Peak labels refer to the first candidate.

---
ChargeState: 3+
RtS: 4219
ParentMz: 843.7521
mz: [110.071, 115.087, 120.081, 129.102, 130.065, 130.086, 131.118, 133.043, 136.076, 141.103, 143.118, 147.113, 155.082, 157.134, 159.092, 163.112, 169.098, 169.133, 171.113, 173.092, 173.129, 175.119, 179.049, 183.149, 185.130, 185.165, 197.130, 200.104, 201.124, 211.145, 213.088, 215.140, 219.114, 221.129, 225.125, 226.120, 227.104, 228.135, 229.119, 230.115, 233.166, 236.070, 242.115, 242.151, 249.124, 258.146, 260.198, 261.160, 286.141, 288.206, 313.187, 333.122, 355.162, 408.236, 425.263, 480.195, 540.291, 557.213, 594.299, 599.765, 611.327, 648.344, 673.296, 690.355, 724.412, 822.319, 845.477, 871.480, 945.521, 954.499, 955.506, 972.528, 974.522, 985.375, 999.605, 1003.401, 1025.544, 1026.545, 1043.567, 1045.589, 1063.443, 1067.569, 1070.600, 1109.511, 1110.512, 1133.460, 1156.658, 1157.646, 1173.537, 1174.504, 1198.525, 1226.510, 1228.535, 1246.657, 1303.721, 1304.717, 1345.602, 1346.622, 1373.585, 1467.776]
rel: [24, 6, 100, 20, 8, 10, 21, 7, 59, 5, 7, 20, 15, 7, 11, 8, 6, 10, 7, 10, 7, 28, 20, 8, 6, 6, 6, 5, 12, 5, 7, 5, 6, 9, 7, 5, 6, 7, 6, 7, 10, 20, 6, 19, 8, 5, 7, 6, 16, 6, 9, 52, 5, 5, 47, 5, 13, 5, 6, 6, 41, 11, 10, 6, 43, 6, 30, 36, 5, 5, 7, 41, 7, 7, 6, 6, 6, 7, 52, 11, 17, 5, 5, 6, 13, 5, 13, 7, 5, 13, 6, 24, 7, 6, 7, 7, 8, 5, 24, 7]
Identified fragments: 175.119 y1+ | 288.206 y2+ | 425.263 y3+ | 540.291 y4+ | 611.327 y5+ | 724.412 y6+ | 871.480 y7+ | 972.528 y8+ | 1043.567 y9+ | 1156.658 y10+ | 1303.721 y11+ | 242.151 b2+ | 1063.443 b9+ | 1226.510 b10+ | 1373.585 b11+ | 408.236 y3-NH3+ | 594.299 y5-NH3+ | 955.506 y8-NH3+ | 1026.545 y9-NH3+ | 225.125 b2-NH3+ | 1198.525 a10+ | 155.082 internal AT-H2O | 157.134 internal IA-CO | 173.092 internal AT | 185.130 internal IA | 221.129 internal TF-CO | 233.166 internal FI-CO | 249.124 internal TF | 261.160 internal FI | 110.071 immonium H | 120.081 immonium F | 136.076 immonium Y | 1304.717 y11+ isotope
Sequence: LQEGYDHGYYFIATFIADHIR
Est. probability: 0.90
Theoretical neutral mass: 2528.2125 Da; Precursor mass error: +8.7 ppm; Share of listed intensity explained: 54%; Bond coverage: 13 of 20; Precursor neutral mass: 2528.234 Da; Order not fixed by the main ion series: L1-Q2, E3-Y9

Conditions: The sample comes from Oryctolagus cuniculus. Conditions of this sample: material: brain-derived extracellular vesicles. Proteolysis was carried out with trypsin. Instrument for these spectra: Orbitrap Exploris 240.